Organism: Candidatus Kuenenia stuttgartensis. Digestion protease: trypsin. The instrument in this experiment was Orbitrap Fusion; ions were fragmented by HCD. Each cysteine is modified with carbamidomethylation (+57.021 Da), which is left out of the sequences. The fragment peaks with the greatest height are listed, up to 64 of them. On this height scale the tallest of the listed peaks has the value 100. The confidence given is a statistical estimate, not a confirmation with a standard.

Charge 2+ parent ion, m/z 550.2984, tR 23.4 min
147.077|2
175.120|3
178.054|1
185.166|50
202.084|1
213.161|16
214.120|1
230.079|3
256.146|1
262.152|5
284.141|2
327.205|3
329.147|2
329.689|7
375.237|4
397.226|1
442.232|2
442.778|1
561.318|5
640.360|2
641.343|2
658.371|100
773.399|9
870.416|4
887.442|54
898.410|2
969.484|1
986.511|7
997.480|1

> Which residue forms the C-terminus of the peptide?
R (arginine).

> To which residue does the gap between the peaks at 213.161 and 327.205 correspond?
That is a gap of 114.044, so it matches asparagine (N) (residue mass 114.043).

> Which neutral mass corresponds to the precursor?
1098.582 Da, where the mass equals 2 times (m/z − 1.00728).

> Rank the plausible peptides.
LVNDPWLSR - 0.99

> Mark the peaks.
* 175.120 = y1
* 185.166 = a2
* 202.084 = internal-ND-CO
* 213.161 = b2
* 214.120 = internal-VN
* 230.079 = internal-ND
* 256.146 = internal-PW-CO
* 262.152 = y2
* 284.141 = internal-PW
* 327.205 = b3
* 329.147 = internal-VND
* 329.689 = y5 2+
* 375.237 = y3
* 397.226 = internal-PWL
* 442.232 = b4
* 561.318 = y4
* 640.360 = y5-H2O
* 641.343 = y5-NH3
* 658.371 = y5
* 773.399 = y6
* 870.416 = y7-NH3
* 887.442 = y7
* 969.484 = y8-NH3
* 986.511 = y8

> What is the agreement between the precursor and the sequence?
The m/z calculates to 550.2984, so the error is 0.0 ppm.